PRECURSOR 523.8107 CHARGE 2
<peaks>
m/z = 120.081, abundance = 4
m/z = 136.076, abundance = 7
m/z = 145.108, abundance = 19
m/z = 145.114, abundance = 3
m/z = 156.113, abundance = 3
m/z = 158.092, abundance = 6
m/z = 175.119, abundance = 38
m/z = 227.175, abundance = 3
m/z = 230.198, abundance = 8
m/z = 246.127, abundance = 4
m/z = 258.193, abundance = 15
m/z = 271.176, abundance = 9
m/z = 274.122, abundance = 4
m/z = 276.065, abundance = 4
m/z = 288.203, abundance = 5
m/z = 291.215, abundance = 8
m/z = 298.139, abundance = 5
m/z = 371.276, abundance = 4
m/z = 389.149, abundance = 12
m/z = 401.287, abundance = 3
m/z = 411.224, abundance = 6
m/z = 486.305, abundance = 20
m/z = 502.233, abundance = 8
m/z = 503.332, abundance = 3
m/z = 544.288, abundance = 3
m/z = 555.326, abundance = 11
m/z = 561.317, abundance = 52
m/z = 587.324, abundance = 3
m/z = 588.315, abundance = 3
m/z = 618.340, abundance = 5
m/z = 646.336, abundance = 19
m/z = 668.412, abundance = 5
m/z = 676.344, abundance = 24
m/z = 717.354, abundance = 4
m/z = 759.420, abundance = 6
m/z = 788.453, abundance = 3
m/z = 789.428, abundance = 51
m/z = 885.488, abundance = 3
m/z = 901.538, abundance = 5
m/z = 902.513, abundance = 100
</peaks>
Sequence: (itraq4)-LIDC(cam)ILR
Confidence: 99%
Molecular formula: C43[13C]3H83N12[15N]O12S
Calculated mass: 1045.6076 Da
Precursor error: -0.7 ppm
Bond coverage: 6 of 6
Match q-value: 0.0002
Organism: Mus musculus
Observed mass: 1045.607 Da
Order taken from the database: none
Annotated peaks: cleaved tag = 145.108; y1-NH3 = 158.092; y1 = 175.119; internal IL = 227.175; a1 = 230.198; internal C(cam)I-CO = 246.127; b1 = 258.193; y2-NH3 = 271.176; internal C(cam)I = 274.122; internal DC(cam) = 276.065; y2 = 288.203; b2 = 371.276; internal IDC(cam) = 389.149; y3 = 401.287; b3 = 486.305; internal IDC(cam)I = 502.233; y4-NH3 = 544.288; y4 = 561.317; a4 = 618.340; b4 = 646.336; y5 = 676.344; b5 = 759.420; y6 = 789.428

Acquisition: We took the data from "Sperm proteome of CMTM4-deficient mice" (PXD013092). Sample from Mus musculus. Sample conditions: material: sperm; itraq mix: Cmtm4 knockout and wild type. Protease used: trypsin. Instrument used: Q Exactive.